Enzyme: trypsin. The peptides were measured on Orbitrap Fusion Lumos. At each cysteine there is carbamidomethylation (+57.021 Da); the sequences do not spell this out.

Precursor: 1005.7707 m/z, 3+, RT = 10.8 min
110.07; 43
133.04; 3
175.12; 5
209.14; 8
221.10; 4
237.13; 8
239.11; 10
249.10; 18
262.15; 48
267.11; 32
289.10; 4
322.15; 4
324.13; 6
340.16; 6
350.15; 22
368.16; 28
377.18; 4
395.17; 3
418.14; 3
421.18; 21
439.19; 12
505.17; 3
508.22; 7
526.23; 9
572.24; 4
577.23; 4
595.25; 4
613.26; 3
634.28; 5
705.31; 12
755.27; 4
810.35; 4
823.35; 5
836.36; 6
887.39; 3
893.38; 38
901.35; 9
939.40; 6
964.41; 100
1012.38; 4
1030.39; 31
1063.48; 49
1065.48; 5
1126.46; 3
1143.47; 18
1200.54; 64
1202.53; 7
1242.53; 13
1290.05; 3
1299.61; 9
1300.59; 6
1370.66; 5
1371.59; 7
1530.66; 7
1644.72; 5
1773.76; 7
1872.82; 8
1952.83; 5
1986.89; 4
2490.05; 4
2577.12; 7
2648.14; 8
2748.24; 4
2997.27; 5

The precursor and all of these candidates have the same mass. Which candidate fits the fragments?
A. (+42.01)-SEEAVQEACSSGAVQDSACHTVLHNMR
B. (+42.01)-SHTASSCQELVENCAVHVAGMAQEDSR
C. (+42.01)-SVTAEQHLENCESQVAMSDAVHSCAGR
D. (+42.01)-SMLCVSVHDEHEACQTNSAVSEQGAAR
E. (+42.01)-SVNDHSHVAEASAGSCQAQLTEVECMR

B
Compare the matched b and y ions: 2 for A, 32 for B, 1 for C, 1 for D and 3 for E.

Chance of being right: 0.99
Identified fragments: 110.07 -> imm. H; 133.04 -> imm. C(cam); 175.12 -> y1; 209.14 -> internal VH-CO; 237.13 -> internal VH; 239.11 -> a2; 249.10 -> b2-H2O; 262.15 -> y2; 267.11 -> b2; 289.10 -> internal CQ; 340.16 -> a3; 350.15 -> b3-H2O; 368.16 -> b3; 377.18 -> y3; 418.14 -> internal CQE; 421.18 -> b4-H2O; 439.19 -> b4; 505.17 -> internal SCQE; 508.22 -> b5-H2O; 526.23 -> b5; 572.24 -> b10(2+); 595.25 -> b6-H2O; 613.26 -> b6; 634.28 -> y5; 705.31 -> y6; 755.27 -> b7-H2O; 836.36 -> y7; 887.39 -> y16(2+); 893.38 -> y8; 901.35 -> b8; 964.41 -> y9; 1012.38 -> b9-H2O; 1030.39 -> b9; 1063.48 -> y10; 1126.46 -> b10-NH3; 1143.47 -> b10; 1200.54 -> y11; 1242.53 -> b11; 1299.61 -> y12; 1370.66 -> y13; 1371.59 -> b12; 1530.66 -> y14; 1644.72 -> y15; 1773.76 -> y16; 1872.82 -> y17; 1952.83 -> b17; 2490.05 -> y22; 2577.12 -> y23; 2648.14 -> y24